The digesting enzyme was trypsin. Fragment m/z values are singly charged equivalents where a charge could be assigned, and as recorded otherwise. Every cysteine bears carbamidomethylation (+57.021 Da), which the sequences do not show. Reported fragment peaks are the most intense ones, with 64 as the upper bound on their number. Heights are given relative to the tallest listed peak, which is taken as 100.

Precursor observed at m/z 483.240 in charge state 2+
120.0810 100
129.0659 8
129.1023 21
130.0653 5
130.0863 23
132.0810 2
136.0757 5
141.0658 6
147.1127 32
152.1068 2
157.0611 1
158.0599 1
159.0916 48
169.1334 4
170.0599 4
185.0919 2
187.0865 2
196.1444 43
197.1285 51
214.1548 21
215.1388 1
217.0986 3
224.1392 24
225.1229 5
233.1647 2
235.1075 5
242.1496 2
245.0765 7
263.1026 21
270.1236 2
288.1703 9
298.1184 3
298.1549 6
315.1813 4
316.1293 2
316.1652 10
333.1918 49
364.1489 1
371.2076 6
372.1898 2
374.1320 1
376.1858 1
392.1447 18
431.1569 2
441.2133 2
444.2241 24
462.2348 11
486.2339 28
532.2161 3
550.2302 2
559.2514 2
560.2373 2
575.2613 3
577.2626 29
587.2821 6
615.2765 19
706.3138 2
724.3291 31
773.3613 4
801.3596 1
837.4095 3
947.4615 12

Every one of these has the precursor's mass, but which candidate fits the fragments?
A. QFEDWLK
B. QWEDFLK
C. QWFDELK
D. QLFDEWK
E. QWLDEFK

Pick D, QLFDEWK. Matched b and y ions per candidate: 2 for A, 2 for B, 2 for C, 7 for D and 2 for E.

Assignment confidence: secure, 99%
Ions assigned:
120.0810,F immonium
129.1023,y1-H2O
130.0863,y1-NH3
147.1127,y1
159.0916,W immonium
214.1548,a2
224.1392,b2-H2O
225.1229,b2-NH3
235.1075,int(FD-CO)
242.1496,b2
245.0765,int(DE)
263.1026,int(FD)
298.1184,int(EW-H2O)
315.1813,y2-H2O
316.1293,int(EW)
316.1652,y2-NH3
333.1918,y2
371.2076,b3-H2O
372.1898,b3-NH3
374.1320,int(FDE-H2O)
376.1858,int(LFD)
392.1447,int(FDE)
431.1569,int(DEW)
444.2241,y3-H2O
462.2348,y3
486.2339,b4-H2O
559.2514,y4-H2O
560.2373,y4-NH3
577.2626,y4
615.2765,b5-H2O
706.3138,y5-H2O
724.3291,y5
801.3596,b6-H2O
837.4095,y6